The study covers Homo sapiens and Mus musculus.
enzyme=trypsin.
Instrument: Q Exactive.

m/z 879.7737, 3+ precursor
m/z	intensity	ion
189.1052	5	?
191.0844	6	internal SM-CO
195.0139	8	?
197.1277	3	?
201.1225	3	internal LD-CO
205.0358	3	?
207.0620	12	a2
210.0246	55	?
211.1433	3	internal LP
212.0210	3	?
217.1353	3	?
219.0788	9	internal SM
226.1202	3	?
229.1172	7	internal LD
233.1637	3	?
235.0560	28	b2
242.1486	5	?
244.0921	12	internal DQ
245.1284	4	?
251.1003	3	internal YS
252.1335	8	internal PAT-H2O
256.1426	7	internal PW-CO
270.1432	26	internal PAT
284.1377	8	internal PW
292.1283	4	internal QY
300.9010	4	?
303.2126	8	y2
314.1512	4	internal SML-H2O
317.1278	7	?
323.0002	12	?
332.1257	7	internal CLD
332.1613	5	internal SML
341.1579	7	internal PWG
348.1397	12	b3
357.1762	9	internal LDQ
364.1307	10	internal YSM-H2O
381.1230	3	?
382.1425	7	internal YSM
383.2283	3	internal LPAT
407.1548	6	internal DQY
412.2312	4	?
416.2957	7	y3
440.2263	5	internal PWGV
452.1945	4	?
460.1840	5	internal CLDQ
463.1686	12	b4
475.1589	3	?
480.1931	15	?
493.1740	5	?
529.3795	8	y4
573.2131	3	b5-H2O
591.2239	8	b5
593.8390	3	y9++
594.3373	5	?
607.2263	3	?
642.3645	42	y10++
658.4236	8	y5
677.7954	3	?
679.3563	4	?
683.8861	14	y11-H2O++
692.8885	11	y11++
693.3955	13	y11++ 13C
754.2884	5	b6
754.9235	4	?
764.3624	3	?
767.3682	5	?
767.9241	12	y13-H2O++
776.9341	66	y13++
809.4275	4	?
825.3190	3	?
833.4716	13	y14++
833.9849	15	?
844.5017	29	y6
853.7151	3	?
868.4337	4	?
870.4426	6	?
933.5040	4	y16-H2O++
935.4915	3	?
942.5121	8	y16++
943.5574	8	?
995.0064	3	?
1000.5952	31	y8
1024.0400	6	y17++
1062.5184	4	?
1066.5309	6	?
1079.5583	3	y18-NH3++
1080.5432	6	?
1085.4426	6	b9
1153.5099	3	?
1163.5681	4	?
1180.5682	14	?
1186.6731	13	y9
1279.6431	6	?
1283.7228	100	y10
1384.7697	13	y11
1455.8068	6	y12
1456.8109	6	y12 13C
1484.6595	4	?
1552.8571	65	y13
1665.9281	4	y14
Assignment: MCLDQYSMLPATPWGVWEIIKR
Conf.: almost certain
Mods: none
Monoisotopic mass: 2636.2953 Da
Precursor mass error: +1.5 ppm
Explained intensity: 73%
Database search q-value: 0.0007